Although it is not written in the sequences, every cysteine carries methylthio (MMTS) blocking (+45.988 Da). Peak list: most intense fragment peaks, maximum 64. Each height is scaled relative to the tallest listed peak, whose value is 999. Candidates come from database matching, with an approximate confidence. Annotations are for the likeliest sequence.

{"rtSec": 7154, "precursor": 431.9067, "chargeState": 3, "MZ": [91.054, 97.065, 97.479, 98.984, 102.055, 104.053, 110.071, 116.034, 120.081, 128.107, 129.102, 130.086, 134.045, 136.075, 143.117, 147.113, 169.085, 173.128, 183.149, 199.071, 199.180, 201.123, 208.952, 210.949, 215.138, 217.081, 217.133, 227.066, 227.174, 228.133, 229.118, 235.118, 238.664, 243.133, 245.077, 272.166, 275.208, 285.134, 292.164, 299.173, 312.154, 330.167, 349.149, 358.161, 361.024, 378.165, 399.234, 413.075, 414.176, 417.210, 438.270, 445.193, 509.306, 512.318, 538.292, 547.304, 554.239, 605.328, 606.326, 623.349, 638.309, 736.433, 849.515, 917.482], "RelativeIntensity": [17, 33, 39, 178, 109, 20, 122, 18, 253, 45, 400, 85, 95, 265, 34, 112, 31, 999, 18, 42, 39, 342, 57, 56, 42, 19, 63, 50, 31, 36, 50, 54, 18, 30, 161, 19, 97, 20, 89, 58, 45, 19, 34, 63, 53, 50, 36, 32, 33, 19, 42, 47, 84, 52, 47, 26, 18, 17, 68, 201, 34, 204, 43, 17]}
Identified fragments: 147.113 [y1] | 275.208 [y2] | 438.270 [y3] | 509.306 [y4] | 623.349 [y5] | 736.433 [y6] | 849.515 [y7] | 547.304 [y9 2+] | 201.123 [b2] | 330.167 [b3] | 445.193 [b4] | 129.102 [y1-H2O] | 130.086 [y1-NH3] | 606.326 [y5-NH3] | 538.292 [y9-H2O 2+] | 312.154 [b3-H2O] | 173.128 [a2] | 199.180 [internal IL-CO] | 215.138 [internal LE-CO] | 217.081 [internal ED-CO] | 227.066 [internal ED-H2O] | 227.174 [internal IL] | 228.133 [internal LN] | 229.118 [internal DI] | 243.133 [internal LE] | 245.077 [internal ED] | 292.164 [internal YK] | 299.173 [internal LNA] | 349.149 [internal NAY] | 358.161 [internal LED] | 102.055 [imm. E] | 136.075 [imm. Y]
Best hit: SLEDILNAYKK
Probability: 0.99
Theoretical neutral mass: 1292.6976 Da
Share of listed intensity explained: 71%
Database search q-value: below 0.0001
Source protein: SED5-binding protein 2 (SFB2, P53953)
Residues: 634-644
Precursor neutral mass: 1292.698 Da

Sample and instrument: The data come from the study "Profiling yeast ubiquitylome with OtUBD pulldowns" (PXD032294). The biological source of the sample is Saccharomyces cerevisiae. Sample conditions: material: whole cell lysate, affinity pulldown eluate; medium: YPD; time: mid-exponential phase. The digesting enzyme was trypsin. Tandem mass spectra were obtained on Q Exactive.